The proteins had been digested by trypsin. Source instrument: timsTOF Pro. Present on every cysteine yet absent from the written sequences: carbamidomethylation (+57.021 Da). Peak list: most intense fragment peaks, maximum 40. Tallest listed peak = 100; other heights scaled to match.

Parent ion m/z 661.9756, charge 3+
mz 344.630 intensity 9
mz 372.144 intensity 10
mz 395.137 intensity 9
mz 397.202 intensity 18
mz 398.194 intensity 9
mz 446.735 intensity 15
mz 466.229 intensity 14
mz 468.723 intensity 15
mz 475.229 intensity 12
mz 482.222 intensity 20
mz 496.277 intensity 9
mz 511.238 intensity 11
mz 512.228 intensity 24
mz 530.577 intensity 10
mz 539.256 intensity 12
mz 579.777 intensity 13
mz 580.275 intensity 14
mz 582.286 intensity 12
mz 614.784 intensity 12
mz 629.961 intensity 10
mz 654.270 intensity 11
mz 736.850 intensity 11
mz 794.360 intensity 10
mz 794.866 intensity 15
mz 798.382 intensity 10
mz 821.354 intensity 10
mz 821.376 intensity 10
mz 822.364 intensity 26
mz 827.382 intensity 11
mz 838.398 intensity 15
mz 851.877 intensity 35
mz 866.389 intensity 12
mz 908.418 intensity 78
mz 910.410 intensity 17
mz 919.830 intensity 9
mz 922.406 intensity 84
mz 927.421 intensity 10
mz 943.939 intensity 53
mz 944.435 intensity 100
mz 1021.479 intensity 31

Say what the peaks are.
944.435 (y16(2+) 13C) | 922.406 (y7) | 908.418 (y15(2+)) | 943.939 (y16(2+)) | 851.877 (y14(2+)) | 1021.479 (y8) | 512.228 (b5) | 482.222 (b9(2+)) | 397.202 (b4) | 794.866 (y13(2+) 13C) | 580.275 (y9(2+) 13C) | 579.777 (y9(2+)) | 582.286 (b11(2+)) | 614.784 (y10-NH3(2+)) | 475.229 (y3) | 736.850 (y12(2+)) | 511.238 (y8(2+)) | 821.376 (y6) | 794.360 (y13(2+))

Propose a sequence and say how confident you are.
PALDDLNSHVTCSVYHR
Confidence: 99%

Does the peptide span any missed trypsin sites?
None.

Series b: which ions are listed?
b4, b5, b9 and b11.

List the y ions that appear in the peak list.
y3, y6, y7, y8, y9, y12, y13, y14, y15 and y16.